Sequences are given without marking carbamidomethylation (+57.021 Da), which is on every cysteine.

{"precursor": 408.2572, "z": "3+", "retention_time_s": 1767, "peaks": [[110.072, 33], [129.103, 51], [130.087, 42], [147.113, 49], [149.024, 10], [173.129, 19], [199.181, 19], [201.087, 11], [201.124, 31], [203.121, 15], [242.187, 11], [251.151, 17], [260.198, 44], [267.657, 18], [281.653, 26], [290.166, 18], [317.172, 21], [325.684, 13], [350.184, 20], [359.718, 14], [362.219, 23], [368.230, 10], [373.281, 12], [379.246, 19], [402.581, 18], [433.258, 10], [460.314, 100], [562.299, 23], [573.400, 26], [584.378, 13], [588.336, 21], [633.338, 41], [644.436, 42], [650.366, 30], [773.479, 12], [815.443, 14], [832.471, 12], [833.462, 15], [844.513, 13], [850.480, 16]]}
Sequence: KLHAEAISLLK
Match confidence: 99%
Formula: C56H99N15O15
Calculated mass: 1221.7445 Da
Precursor mass error: +4.3 ppm
Matched intensity: 84%
Protein: Vacuolar protein sorting-associated protein 11 homolog (VPS11, Q9H270)
Protein positions: 645-655
Protein's organism: Homo sapiens
Residues whose order the peaks leave open: K1-L2
Fragment annotation: 110.072 is H immonium, 129.103 is y1-H2O, 130.087 is y1-NH3, 147.113 is y1, 173.129 is int(IS-CO), 201.087 is int(AE), 201.124 is int(IS), 242.187 is b2, 251.151 is int(LH), 260.198 is y2, 281.653 is b5-NH3++, 290.166 is b5++, 317.172 is b6-NH3++, 325.684 is b6++, 362.219 is b3-NH3, 373.281 is y3, 379.246 is b3, 402.581 is precursor-NH3+++, 433.258 is b4-NH3, 460.314 is y4, 562.299 is b5-NH3, 573.400 is y5, 633.338 is b6-NH3, 644.436 is y6, 650.366 is b6, 773.479 is y7, 832.471 is b8-H2O, 833.462 is b8-NH3, 844.513 is y8, 850.480 is b8

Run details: Derived from Homo sapiens. Ions fragmented via HCD.